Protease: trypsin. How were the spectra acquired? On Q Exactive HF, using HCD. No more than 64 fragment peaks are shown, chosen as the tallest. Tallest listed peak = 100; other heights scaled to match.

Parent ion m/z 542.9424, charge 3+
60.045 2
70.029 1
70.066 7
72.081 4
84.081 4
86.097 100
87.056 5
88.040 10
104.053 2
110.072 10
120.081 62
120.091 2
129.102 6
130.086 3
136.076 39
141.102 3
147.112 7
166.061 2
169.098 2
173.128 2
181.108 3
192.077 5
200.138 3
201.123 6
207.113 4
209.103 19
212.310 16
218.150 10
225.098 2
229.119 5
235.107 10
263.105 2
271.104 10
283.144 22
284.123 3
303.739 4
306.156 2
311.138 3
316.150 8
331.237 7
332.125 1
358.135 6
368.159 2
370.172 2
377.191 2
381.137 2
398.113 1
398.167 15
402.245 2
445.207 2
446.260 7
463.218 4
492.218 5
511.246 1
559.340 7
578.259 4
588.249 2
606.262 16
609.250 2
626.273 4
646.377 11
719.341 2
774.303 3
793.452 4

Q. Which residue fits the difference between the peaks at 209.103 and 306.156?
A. Peak-to-peak difference 97.053; matches proline (P), residue mass 97.053.

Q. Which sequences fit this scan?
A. AHPADNLDFSLDIAK (prob. 0.99)

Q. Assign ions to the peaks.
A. y1 147.112, y2 218.150, y3 331.237, y4 446.260, y5 559.340, y6 646.377, y7 793.452, b2 209.103, b3 306.156, b4 377.191, b5 492.218, b6 606.262, b7 719.341, y1-H2O 129.102, y1-NH3 130.086, y2-H2O 200.138, y2-NH3 201.123, b6-H2O 588.249, a2 181.108, internal PA-CO 141.102, internal PA 169.098, internal FS-CO 207.113, internal LD 229.119, internal FS 235.107, internal DF 263.105, internal PAD 284.123, internal SLD 316.150, internal PADN 398.167, internal LDFS 463.218, internal PADNLD 626.273, immonium S 60.045, immonium P 70.066, immonium K-NH3 84.081, immonium L/I 86.097, immonium N 87.056, immonium D 88.040, immonium H 110.072, immonium F 120.081

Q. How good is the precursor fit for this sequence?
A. theoretical_mz=542.9423; error=+0.3 ppm.

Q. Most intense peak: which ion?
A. At m/z 86.097: immonium L/I, corresponding to the immonium ion of leucine or isoleucine.